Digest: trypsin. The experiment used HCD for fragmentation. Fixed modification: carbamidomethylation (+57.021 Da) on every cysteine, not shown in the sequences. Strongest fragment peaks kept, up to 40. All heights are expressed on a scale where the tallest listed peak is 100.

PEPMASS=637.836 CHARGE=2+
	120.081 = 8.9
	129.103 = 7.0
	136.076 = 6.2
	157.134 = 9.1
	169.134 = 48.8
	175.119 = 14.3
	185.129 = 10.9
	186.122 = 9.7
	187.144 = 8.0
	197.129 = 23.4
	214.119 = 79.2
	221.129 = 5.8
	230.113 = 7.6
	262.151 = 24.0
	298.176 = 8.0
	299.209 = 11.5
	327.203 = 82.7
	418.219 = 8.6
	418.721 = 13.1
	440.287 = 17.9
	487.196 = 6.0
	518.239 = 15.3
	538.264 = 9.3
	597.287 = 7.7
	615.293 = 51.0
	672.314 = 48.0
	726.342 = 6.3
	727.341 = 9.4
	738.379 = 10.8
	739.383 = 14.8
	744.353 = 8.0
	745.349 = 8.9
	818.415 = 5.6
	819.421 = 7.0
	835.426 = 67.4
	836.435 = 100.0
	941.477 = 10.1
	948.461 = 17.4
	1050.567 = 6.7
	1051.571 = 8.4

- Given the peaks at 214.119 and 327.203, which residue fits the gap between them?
  The peaks are 113.084 apart, matching leucine or isoleucine (L/I) with residue mass 113.084.

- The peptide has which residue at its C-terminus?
  Lysine, i.e. K.

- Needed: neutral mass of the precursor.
  (m/z − 1.00728) × 2 = 1273.657 Da.

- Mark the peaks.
  518.239: y5
615.293: y6
672.314: y7
948.461: y9
214.119: b2
327.203: b3
440.287: b4
129.103: y1-H2O
186.122: a2
299.209: a3
136.076: Imm-Y

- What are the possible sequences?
  (carb)-GILLYGPPGCGK
Confidence: secure, 99%
Competing matches: -

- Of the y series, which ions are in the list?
  y5, y6, y7 and y9.

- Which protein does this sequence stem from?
  Vesicle-fusing ATPase (NSF, P46459), residues 255 to 266.

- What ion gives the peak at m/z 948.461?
  The annotation at m/z 948.461 is y9, which stands for the last 9 residues (LYGPPGCGK), charge 1+.